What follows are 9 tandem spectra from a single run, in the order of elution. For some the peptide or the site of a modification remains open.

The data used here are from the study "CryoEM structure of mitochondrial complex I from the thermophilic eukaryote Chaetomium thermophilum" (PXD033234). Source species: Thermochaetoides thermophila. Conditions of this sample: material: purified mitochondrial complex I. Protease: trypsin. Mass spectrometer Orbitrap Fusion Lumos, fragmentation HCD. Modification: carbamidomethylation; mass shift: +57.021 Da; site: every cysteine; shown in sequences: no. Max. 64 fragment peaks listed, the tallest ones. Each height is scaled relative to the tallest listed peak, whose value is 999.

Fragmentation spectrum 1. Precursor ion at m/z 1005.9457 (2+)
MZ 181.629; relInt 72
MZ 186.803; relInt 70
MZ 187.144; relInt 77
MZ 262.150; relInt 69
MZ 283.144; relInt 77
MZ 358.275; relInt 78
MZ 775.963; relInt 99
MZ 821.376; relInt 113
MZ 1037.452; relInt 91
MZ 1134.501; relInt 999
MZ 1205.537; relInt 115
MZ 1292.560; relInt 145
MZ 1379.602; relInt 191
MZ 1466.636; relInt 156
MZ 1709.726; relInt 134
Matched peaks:
y2	262.150
y8	821.376
y10	1037.452
y11	1134.501
y12	1205.537
y13	1292.560
y14	1379.602
y15	1466.636
y18	1709.726
Peptide: TTVN(deam)GASSSAPSEGGESTQSR, fairly high

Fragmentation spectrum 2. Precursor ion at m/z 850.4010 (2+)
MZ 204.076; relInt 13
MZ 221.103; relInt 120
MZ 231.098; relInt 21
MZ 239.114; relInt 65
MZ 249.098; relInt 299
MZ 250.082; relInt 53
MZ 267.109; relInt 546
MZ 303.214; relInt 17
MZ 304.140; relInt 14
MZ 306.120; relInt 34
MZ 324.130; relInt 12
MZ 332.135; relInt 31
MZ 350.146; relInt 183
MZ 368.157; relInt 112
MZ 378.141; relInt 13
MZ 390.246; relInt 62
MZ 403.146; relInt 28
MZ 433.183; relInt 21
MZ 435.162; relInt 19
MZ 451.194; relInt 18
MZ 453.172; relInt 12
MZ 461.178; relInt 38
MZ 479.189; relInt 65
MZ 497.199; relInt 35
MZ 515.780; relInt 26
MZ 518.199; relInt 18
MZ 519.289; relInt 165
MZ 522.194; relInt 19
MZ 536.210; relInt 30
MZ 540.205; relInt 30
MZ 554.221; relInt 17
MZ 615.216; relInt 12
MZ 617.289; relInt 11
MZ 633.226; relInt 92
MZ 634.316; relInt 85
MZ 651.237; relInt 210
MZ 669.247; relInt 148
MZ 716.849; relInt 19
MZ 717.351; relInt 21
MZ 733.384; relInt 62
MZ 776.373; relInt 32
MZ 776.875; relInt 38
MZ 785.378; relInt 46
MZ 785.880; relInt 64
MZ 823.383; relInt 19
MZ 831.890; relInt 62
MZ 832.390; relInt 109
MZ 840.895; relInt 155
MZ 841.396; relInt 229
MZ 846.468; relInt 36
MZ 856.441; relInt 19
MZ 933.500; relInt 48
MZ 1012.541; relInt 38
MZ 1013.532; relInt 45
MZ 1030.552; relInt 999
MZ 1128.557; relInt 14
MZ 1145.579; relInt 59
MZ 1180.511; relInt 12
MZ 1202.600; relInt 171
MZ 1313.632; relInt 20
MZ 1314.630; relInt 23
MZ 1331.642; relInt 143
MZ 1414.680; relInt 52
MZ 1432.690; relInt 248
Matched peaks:
y2	303.214
y3	390.246
y4	519.289
y5	634.316
y6	733.384
y7	846.468
y8	933.500
y9	1030.552
y9 2+	515.780
y10	1145.579
y11	1202.600
y12	1331.642
y13	1432.690
y13 2+	716.849
y14 2+	785.378
b2	267.109
b3	368.157
b4	497.199
b5	554.221
b6	669.247
b11	1180.511
y5-NH3	617.289
y9-H2O	1012.541
y9-NH3	1013.532
y10-NH3	1128.557
y12-H2O	1313.632
y13-H2O	1414.680
y14-H2O 2+	776.373
b2-H2O	249.098
b3-H2O	350.146
b4-H2O	479.189
b5-H2O	536.210
b6-H2O	651.237
a2	239.114
parent-H2O 2+	840.895
TE internal	231.098
TEGD internal	403.146
y13 2+ isotope	717.351
y14-H2O 2+ isotope	776.875
y14 2+ isotope	785.880
parent-H2O 2+ isotope	841.396
y12-H2O isotope	1314.630
Peptide: EHTEGDPSLVDESKR with an M+1 precursor, high

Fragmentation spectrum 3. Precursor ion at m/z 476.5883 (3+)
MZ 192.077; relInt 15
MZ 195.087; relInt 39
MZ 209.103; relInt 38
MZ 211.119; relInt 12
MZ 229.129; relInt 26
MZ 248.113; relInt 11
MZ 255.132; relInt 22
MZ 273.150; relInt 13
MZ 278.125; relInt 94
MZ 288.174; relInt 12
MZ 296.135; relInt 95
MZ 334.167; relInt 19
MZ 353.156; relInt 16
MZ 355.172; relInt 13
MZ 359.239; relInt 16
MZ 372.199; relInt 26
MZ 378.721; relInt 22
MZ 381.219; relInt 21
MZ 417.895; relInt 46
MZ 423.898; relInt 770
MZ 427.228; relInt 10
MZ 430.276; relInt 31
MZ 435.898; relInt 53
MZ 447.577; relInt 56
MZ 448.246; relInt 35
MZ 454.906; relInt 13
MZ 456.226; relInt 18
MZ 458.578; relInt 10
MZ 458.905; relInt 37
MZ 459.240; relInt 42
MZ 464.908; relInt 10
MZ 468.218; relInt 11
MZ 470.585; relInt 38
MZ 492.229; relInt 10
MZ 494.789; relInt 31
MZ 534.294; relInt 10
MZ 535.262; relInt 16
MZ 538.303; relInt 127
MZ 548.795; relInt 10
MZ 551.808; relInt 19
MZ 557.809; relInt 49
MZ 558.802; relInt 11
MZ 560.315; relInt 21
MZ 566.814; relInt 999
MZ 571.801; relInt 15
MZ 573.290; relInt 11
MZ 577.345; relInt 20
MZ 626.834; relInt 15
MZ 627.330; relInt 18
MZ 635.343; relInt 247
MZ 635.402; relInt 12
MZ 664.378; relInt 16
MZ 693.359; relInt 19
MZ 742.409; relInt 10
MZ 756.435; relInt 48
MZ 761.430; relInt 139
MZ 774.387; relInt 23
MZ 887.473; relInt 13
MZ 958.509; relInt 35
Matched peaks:
y3	359.239
y4	430.276
y5	577.345
y6	664.378
y7	761.430
y7 2+	381.219
y9 2+	494.789
y10 2+	538.303
y11 2+	566.814
y12 2+	635.343
y12 3+	423.898
y13 3+	447.577
b3	296.135
b4	353.156
b7 2+	334.167
b11 2+	535.262
y2-NH3	229.129
y5-NH3	560.315
y11-H2O 2+	557.809
y12-NH3 2+	626.834
b3-H2O	278.125
parent-H2O 3+	470.585
HG internal	195.087
AH internal	209.103
GSAR internal	372.199
y12-NH3 2+ isotope	627.330
Peptide: SAHGSARPSFAIAR, high

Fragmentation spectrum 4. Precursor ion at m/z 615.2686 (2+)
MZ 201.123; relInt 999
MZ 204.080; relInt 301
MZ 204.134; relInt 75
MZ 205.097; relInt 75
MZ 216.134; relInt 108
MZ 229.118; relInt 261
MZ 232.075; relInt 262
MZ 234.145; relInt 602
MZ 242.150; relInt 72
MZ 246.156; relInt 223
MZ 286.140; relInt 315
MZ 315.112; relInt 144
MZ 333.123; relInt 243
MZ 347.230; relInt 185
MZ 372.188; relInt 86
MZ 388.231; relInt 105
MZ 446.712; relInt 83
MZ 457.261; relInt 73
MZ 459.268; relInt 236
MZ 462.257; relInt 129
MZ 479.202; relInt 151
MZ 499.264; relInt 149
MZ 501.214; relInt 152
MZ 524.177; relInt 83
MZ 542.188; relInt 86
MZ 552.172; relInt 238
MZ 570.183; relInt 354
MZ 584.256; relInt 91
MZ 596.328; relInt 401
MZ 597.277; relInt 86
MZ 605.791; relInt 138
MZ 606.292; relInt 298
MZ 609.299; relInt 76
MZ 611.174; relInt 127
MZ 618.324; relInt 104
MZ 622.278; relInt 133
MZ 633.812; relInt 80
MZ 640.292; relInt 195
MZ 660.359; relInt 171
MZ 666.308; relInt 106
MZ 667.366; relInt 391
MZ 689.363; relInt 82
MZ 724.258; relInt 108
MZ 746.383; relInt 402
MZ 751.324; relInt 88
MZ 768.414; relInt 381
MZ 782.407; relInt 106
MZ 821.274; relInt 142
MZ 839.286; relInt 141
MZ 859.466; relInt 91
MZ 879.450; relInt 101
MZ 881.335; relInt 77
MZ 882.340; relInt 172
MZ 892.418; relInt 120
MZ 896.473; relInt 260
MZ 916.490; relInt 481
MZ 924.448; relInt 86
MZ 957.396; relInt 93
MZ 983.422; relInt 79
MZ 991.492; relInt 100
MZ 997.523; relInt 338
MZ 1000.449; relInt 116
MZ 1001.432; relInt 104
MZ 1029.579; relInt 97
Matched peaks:
y2	234.145
y3	347.230
y4	462.257
y6	660.359
y9 2+	501.214
b2	229.118
b3	286.140
b5	570.183
y2-H2O	216.134
b5-H2O	552.172
a2	201.123
a5	542.188
Peptide: DLGMEPTDISK plus an aluminium ion in place of three protons (+23.958 Da), site not determined, fairly high

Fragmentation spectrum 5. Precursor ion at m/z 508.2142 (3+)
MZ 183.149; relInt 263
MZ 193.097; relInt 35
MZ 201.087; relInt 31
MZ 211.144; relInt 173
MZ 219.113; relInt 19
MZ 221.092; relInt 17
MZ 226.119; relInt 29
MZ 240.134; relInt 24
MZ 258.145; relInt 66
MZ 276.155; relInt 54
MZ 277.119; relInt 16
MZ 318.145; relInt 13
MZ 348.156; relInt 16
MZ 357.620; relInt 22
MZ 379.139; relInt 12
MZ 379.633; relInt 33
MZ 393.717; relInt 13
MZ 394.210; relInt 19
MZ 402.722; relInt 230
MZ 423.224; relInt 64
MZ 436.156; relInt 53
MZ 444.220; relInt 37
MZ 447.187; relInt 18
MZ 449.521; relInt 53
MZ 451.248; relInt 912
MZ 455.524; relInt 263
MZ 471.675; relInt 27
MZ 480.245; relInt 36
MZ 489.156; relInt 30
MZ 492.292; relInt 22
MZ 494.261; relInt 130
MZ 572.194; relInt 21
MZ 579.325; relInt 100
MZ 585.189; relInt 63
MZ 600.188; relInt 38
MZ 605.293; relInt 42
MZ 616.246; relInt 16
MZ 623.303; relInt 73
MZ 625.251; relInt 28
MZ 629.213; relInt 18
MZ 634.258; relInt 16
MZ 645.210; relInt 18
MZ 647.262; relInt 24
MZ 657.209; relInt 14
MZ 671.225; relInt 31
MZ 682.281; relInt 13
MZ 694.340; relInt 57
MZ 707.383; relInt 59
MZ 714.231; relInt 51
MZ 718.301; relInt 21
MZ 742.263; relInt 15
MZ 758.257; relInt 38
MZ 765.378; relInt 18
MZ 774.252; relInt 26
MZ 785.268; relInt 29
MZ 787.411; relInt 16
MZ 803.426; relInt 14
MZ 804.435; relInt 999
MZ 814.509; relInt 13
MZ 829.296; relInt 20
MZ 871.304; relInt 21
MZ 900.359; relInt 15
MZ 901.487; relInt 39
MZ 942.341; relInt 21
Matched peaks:
y2	276.155
y3	423.224
y4	494.261
y5	623.303
y6	694.340
y7	765.378
y11 2+	634.258
y12 3+	455.524
b7	758.257
b8	829.296
y2-H2O	258.145
y5-H2O	605.293
y8-H2O	900.359
y11-H2O 2+	625.251
Peptide: TGPGYEEAAEAFEK with an aluminium ion in place of three protons (+23.958 Da); the site is not settled, low

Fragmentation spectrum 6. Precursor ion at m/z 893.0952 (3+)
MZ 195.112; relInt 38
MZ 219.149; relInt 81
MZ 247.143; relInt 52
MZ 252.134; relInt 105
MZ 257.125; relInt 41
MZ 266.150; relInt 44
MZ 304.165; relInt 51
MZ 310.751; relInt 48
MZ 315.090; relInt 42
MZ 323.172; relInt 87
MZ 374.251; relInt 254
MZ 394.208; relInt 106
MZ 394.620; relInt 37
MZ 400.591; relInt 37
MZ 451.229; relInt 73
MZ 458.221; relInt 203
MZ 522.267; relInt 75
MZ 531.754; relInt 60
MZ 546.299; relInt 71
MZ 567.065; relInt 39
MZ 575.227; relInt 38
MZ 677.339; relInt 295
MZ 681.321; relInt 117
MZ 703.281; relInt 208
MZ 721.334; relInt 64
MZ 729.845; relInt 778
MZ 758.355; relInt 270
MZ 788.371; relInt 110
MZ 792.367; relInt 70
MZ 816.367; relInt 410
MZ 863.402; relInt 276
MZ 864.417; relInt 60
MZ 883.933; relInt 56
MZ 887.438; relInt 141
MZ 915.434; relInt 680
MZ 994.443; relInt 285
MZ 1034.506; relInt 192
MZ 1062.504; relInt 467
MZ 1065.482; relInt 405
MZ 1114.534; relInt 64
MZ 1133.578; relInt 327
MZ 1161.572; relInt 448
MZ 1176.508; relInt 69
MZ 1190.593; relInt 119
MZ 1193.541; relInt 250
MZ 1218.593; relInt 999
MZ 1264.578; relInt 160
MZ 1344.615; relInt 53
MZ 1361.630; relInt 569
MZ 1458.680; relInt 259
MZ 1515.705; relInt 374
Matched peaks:
y3	374.251
y5	546.299
y6	677.339
y7	792.367
y8	863.402
y9	994.443
y10	1065.482
y11	1193.541
y12	1264.578
y13	1361.630
y13 2+	681.321
y14	1458.680
y14 2+	729.845
y15	1515.705
y15 2+	758.355
b4	575.227
b6	703.281
b7	816.367
b8	915.434
b8 2+	458.221
b9	1062.504
b9 2+	531.754
b10	1161.572
b11	1218.593
y11-NH3	1176.508
y13-NH3	1344.615
y14-NH3 2+	721.334
a7	788.371
a8	887.438
a9	1034.506
a10	1133.578
a11	1190.593
PP internal	195.112
VF-CO internal	219.149
VF internal	247.143
GPP internal	252.134
PPA internal	266.150
FVG internal	304.165
GPPA internal	323.172
PPAQ internal	394.208
Peptide: RCEEAGIVFVGPPAQAMADMGDKAR with an M+1 precursor, high

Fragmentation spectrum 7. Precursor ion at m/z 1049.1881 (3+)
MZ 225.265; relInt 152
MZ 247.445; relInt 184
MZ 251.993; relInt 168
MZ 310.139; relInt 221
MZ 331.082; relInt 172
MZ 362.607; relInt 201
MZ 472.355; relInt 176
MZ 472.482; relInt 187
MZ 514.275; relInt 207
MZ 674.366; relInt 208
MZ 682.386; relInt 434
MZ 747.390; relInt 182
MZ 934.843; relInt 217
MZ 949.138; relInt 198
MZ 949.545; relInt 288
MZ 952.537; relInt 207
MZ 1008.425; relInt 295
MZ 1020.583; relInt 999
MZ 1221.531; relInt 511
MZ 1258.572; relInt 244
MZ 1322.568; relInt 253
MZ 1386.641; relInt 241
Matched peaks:
y6	514.275
y10	1008.425
y13	1221.531
y14	1322.568
b6	682.386
b9	949.545
b10	1020.583
b13 2+	674.366
y15-CH4SO	1386.641
b14-NH3 2+	747.390
Peptide: RPSILDGPIAPTEYLAQTGGVESM(ox)MGGPGAR with an M+1 precursor, low; else RPSILDGPIAPTEYLAQTGGVESMM(ox)GGPGAR with an M+1 precursor, low

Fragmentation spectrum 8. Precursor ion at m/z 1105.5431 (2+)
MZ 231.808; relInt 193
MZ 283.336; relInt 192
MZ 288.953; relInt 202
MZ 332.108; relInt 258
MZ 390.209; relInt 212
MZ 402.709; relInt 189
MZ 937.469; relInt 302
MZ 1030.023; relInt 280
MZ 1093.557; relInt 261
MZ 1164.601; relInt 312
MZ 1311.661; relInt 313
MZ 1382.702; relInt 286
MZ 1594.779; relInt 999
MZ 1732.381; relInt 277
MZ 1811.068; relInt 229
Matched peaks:
y4	390.209
y9	937.469
y11	1093.557
y12	1164.601
y13	1311.661
y14	1382.702
y16	1594.779
SED internal	332.108
Peptide: VASEDLPDAFAGVGVYIDAGSR with an M+1 precursor, fairly high

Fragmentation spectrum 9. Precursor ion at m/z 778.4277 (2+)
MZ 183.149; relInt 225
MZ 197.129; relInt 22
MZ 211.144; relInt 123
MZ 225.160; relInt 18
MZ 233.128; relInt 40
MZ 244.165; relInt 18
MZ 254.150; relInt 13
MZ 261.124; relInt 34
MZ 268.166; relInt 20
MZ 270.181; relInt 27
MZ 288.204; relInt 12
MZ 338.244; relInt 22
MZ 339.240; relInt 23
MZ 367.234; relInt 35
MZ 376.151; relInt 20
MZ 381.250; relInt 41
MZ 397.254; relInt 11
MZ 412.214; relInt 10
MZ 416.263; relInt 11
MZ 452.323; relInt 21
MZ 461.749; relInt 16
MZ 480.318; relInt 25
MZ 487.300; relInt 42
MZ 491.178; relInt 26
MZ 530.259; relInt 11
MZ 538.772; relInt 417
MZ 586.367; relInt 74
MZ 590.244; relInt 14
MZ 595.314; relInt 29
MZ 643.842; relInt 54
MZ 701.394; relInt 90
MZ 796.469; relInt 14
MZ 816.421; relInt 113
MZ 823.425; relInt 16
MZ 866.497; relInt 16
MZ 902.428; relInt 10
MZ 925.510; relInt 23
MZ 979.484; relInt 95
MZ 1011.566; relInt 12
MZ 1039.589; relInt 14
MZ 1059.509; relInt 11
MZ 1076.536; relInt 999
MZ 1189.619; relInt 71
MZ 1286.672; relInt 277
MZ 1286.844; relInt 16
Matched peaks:
y2	288.204
y3	416.263
y4	487.300
y5	586.367
y6	701.394
y7	816.421
y8	979.484
y9	1076.536
y9 2+	538.772
y10	1189.619
y10 2+	595.314
y11	1286.672
y11 2+	643.842
b3	270.181
b4	367.234
b5	480.318
y9-NH3	1059.509
y9-NH3 2+	530.259
a4	339.240
a5	452.323
PL-CO internal	183.149
VP internal	197.129
PL internal	211.144
PY-CO internal	233.128
GVP internal	254.150
PY internal	261.124
PYD internal	376.151
PYDD internal	491.178
PYDDV internal	590.244
Peptide: LGVPLPYDDVAQLR, high